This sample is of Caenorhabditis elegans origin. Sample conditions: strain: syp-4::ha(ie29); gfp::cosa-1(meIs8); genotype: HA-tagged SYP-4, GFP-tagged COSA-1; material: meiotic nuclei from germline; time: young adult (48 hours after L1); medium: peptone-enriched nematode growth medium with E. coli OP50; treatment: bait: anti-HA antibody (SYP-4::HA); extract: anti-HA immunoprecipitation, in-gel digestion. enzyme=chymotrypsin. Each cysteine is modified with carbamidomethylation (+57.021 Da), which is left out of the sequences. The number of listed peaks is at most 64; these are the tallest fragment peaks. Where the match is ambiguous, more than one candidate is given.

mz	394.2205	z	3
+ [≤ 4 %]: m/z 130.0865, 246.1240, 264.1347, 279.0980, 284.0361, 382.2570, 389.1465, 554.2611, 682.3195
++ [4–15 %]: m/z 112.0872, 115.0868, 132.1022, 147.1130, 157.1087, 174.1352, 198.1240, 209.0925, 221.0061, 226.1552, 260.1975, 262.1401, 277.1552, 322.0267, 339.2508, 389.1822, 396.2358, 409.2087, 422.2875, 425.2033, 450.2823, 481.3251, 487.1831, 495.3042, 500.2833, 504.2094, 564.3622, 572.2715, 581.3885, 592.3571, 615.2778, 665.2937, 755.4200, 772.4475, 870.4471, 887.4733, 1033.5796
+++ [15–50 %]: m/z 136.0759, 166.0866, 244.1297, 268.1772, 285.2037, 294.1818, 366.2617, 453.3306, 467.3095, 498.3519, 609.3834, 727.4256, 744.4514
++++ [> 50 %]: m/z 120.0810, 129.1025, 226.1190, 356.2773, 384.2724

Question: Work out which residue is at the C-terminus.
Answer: Phenylalanine, i.e. F.

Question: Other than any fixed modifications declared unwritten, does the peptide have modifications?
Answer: No modifications to list.

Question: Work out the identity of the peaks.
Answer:
166.0866: y1 +F
294.1818: y2 +K
409.2087: y3 +D
572.2715: y4 +Y
285.2037: b2 +RK
384.2724: b3 +V
481.3251: b4 +P
609.3834: b5 +Q
772.4475: b6 +Y
887.4733: b7 +D
277.1552: y2-NH3
554.2611: y4-H2O
682.3195: y5-H2O
268.1772: b2-NH3
366.2617: b3-H2O
592.3571: b5-NH3
755.4200: b6-NH3
870.4471: b7-NH3
356.2773: a3
453.3306: a4
581.3885: a5
744.4514: a6
198.1240: internal-PQ-CO
226.1190: internal-PQ
244.1297: internal-DK
279.0980: internal-YD
389.1822: internal-PQY
504.2094: internal-PQYD
112.0872: imm(R-NH3)
120.0810: imm(F)
136.0759: imm(Y)

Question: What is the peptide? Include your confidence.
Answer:
- RKVPQYDKF [99%]

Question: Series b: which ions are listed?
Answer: b2, b3, b4, b5, b6 and b7.

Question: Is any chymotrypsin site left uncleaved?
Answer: Count: 1. Location: after Y6.

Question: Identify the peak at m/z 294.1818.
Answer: The peak at m/z 294.1818 belongs to y2, i.e. the last 2 residues (KF), charge 1+.